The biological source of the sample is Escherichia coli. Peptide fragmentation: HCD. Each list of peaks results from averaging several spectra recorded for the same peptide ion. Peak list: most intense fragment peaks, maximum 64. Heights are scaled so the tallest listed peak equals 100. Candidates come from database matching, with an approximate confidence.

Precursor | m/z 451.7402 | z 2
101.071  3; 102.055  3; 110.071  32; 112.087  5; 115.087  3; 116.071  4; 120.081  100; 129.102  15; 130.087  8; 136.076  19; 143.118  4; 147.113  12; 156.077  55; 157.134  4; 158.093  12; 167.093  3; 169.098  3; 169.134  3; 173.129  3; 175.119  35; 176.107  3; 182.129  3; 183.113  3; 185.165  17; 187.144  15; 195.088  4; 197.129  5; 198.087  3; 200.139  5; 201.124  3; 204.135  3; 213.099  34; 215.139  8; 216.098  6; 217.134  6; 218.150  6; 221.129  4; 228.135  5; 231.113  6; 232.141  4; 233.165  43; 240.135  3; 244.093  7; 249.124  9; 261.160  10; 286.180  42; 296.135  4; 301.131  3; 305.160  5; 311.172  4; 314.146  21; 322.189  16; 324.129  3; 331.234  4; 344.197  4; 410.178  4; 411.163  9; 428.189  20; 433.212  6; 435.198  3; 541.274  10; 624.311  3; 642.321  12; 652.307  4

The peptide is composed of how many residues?
8 residues.

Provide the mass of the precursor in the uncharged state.
That works out to 901.466 Da: (m/z − 1.00728) × 2.

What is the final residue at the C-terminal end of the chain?
Histidine (H)

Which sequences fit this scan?
LFTLNTGH
Probability: 99%

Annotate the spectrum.
110.071 → imm H
120.081 → imm F
156.077 → y1
187.144 → int(TL-CO)
195.088 → y2-H2O
197.129 → int(TL-H2O)
198.087 → int(NT-H2O)
200.139 → int(LN-CO)
213.099 → y2
215.139 → int(TL)
216.098 → int(NT)
221.129 → int(FT-CO)
228.135 → int(LN)
231.113 → int(FT-H2O)
233.165 → a2
249.124 → int(FT)
261.160 → b2
296.135 → y3-H2O
314.146 → y3
344.197 → b3-H2O
410.178 → y4-H2O
411.163 → y4-NH3
428.189 → y4
541.274 → y5
624.311 → y6-H2O
642.321 → y6

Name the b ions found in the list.
b2.

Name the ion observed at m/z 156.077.
m/z: 156.077 | Ion: y1 | Description: the last residue (H), charge 1+